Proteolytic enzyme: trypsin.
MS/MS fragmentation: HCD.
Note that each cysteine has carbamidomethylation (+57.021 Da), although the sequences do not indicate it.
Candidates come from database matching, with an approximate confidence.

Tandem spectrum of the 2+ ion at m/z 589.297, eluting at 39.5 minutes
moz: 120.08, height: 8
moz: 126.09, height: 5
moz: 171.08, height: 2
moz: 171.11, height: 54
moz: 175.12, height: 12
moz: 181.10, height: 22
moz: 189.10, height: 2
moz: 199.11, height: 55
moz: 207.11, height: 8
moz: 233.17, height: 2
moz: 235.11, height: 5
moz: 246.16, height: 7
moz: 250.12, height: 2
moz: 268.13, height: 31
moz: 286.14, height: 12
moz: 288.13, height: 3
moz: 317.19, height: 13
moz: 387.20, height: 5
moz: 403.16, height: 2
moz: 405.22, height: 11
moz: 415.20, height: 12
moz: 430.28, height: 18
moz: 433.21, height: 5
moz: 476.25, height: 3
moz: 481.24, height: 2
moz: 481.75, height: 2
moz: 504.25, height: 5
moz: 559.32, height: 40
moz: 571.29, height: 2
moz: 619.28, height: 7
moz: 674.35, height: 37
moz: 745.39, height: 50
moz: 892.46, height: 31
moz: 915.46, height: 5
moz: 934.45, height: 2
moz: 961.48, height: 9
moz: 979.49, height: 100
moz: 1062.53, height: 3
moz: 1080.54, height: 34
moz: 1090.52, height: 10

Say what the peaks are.
F immonium at 120.08; a2 at 171.11; y1 at 175.12; b2-H2O at 181.10; b2 at 199.11; internal SF-CO at 207.11; internal SF at 235.11; y2 at 246.16; b3-H2O at 268.13; b3 at 286.14; y3 at 317.19; a4 at 405.22; b4-H2O at 415.20; y4 at 430.28; b4 at 433.21; a5 at 476.25; y9-H2O 2+ at 481.24; y9-H2O 2+ iso1 at 481.75; b5 at 504.25; y5 at 559.32; b6 at 619.28; y6 at 674.35; y7 at 745.39; y8 at 892.46; y9-H2O at 961.48; y9 at 979.49; y10-H2O at 1062.53; y10 at 1080.54

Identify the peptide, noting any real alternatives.
PTSFADELAAR [high]

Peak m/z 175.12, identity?
m/z 175.12 = y1; the last residue (R), charge 1+.